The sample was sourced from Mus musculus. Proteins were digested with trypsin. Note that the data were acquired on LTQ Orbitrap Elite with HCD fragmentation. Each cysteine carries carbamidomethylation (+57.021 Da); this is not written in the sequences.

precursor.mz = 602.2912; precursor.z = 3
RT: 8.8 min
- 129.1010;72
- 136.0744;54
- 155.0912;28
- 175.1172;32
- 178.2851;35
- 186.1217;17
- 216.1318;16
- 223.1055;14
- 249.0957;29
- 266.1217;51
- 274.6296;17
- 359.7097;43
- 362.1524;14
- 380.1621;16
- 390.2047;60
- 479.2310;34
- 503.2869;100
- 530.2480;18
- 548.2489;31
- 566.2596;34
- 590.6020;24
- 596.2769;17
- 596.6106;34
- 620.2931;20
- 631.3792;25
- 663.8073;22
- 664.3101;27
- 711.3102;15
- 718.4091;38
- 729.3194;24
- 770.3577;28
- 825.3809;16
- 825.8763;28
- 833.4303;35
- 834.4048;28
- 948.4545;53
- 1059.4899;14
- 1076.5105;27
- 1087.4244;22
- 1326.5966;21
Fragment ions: 175.1172 y1 +R, 390.2047 y3 +SQ, 503.2869 y4 +L, 631.3792 y5 +K, 718.4091 y6 +S, 359.7097 y6^2, 833.4303 y7 +D, 948.4545 y8 +D, 1076.5105 y9 +Q, 620.2931 y10^2 +Y, 1326.5966 y11 +S, 663.8073 y11^2, 770.3577 y13^2 +NV, 266.1217 b2 +HQ, 380.1621 b3 +N, 479.2310 b4 +V, 566.2596 b5 +S, 729.3194 b6 +Y, 1087.4244 b9 +QDD, 1059.4899 y9-NH3, 530.2480 y9-NH3^2, 825.3809 y14-H2O^2, 825.8763 y14-NH3^2, 249.0957 b2-NH3, 362.1524 b3-H2O, 548.2489 b5-H2O, 274.6296 b5-H2O^2, 711.3102 b6-H2O, 596.2769 parent-H2O^3, 596.6106 parent-NH3^3, 216.1318 internal SK, 136.0744 imm. Y, 664.3101 y11^2 isotope
Call: HQNVSYQDDSKLSQR
Conf.: very high
Lower-ranked matches: -
Modified residues: none; Molecular formula: C74H117N25O28; Precursor mass error: +1.0 ppm; Intensity explained: 82%; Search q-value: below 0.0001; Source protein: L-aminoadipate-semialdehyde dehydrogenase-phosphopantetheinyl transferase (Aasdhppt, Q9CQF6); Position in protein: 253-267; Stretches of unproven order: H1-Q2, S13-Q14